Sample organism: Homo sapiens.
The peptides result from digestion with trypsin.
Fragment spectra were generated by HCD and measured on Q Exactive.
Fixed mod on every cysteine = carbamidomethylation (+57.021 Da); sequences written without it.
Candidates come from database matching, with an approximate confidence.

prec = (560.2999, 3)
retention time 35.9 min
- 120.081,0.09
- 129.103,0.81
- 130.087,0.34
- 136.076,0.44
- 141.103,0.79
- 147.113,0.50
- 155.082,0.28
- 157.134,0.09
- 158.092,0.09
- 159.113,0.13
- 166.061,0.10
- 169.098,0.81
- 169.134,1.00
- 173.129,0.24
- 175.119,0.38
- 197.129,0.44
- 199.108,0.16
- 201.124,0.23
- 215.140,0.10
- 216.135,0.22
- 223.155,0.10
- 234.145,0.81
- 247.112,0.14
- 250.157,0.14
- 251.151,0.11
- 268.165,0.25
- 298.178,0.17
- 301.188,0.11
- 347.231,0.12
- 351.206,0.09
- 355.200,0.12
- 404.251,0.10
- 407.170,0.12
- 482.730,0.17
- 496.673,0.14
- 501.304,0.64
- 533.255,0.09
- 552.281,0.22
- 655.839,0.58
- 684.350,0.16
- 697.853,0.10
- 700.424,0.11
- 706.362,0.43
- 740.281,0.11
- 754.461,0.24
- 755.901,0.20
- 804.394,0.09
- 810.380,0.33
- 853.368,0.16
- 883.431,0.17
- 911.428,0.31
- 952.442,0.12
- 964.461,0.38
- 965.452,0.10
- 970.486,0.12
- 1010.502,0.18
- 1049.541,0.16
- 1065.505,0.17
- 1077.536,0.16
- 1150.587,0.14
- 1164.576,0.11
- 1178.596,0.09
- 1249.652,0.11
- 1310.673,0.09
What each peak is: 147.113 y1 +K | 234.145 y2 +S | 347.231 y3 +L | 404.251 y4 +G | 501.304 y5 +P | 970.486 y10 | 1310.673 y13 +PSR | 655.839 y13(2+) | 706.362 y14(2+) +T | 755.901 y15(2+) +V | 169.098 b2 +AP | 268.165 b3 +V | 1049.541 b11 | 129.103 y1-H2O | 130.087 y1-NH3 | 216.135 y2-H2O | 697.853 y14-NH3(2+) | 250.157 b3-H2O | 351.206 b4-H2O | 141.103 a2 | 155.082 int PG | 169.134 int PV-CO | 173.129 int VT-CO | 197.129 int PV | 199.108 int TP | 201.124 int VT | 298.178 int PVT | 355.200 int PGLS
Potential peptides: {"APVTPSRPEGGEPGLSK": "very high, 99%"}
Precursor error: +5.5 ppm
Share of listed intensity explained: 63%
Backbone bonds with an ion: 10 of 16
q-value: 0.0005
From protein: Partner of Y14 and mago (PYM1, Q9BRP8)
Position in protein: 69-85
Species: Homo sapiens
Neutral mass: 1677.878 Da
Specificity: one end was not made by the enzyme
Order not shown by the fragments: A1-P2, P5-R7, P8-G11